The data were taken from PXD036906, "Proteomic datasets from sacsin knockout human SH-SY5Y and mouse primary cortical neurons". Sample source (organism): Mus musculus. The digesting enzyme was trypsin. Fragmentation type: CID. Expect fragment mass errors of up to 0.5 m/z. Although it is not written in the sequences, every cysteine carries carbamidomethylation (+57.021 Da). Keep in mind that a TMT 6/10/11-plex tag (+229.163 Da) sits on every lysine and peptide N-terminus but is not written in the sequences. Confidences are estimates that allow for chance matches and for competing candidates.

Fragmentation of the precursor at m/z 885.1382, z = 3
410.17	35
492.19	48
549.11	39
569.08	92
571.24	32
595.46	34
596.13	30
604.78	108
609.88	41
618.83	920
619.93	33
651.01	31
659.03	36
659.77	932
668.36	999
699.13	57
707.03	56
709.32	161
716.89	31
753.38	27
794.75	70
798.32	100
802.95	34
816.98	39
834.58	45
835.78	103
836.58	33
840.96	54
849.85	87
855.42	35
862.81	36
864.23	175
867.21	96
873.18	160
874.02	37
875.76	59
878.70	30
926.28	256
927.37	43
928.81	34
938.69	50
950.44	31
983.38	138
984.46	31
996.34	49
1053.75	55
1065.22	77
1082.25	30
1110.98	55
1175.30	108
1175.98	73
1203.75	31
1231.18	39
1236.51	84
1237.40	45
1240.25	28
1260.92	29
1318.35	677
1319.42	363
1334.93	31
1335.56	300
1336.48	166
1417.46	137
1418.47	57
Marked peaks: y5 (549.11), y10 (1065.22), y13 +PGV (1318.35), y13²⁺ (659.77), y14 +V (1417.46), y14²⁺ (709.32), y17²⁺ +PGV (835.78), y18²⁺ +G (864.23), b3 +ELV (571.24), b4 +Q (699.13), b5 +V (798.32), b6 +Q (926.28), b7 +G (983.38), b9²⁺ +PG (569.08), b10 +V (1236.51), b10²⁺ (618.83), b11 +V (1335.56), b11²⁺ (668.36), b12²⁺ +P (716.89), b14²⁺ +GV (794.75), b6 isotope (927.37), b7 isotope (984.46), b10 isotope (1237.40), y13 isotope (1319.42), b11 isotope (1336.48), y14 isotope (1418.47)
Peptide call: ELVQVQGPGVVPGVDNESASSSIR
Match confidence: confident, 99%
Modifications: only the fixed ones
Molecular formula: C110[13C]4H190N31[15N]O40
Theoretical neutral mass: 2652.3922 Da
Precursor mass error: +0.2 ppm
Matched intensity: 77%
Bonds covered: 11 of 23
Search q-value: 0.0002
Measured neutral mass: 2652.393 Da